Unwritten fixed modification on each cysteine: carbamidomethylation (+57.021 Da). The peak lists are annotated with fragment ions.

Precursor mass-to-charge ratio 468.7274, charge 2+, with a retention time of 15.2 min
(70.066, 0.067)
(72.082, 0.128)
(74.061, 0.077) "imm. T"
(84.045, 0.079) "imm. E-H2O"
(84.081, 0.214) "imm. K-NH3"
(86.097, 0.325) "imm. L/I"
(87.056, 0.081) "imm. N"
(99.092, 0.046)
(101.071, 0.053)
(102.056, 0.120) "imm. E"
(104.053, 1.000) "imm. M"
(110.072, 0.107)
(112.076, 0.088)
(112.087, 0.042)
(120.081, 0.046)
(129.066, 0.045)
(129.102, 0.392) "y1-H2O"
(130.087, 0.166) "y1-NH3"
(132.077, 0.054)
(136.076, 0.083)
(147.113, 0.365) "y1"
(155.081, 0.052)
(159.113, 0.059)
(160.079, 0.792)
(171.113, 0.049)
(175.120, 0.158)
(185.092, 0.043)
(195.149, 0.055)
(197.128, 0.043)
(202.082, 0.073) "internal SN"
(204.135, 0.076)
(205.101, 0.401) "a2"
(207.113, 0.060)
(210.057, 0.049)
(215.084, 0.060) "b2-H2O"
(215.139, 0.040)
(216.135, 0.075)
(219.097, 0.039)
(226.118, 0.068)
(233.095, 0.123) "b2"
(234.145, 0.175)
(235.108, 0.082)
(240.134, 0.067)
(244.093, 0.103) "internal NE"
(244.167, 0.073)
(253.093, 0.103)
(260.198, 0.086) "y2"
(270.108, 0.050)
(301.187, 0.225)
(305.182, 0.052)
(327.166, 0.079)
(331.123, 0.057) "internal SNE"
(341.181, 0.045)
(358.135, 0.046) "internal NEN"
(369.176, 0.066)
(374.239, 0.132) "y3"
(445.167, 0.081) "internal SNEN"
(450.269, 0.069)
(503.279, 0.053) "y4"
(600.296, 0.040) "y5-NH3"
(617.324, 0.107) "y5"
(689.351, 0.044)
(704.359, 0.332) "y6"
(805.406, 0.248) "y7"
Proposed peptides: {"MTSNENLK": 0.99}
Modified residues: none
Chemical formula: C37H65N11O15S
Precursor mass error: +2.2 ppm
Share of listed intensity explained: 57%
Protein: CUB_2 domain-containing protein (C34H4.2, O45143)
Location: 166-173
Neutral mass: 935.440 Da
Order taken from the database: none

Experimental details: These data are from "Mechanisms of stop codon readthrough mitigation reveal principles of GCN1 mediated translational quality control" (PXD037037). The study's record names Caenorhabditis elegans and Homo sapiens. Protease: trypsin. Fragmentation was carried out by HCD, with Q Exactive HF as the instrument.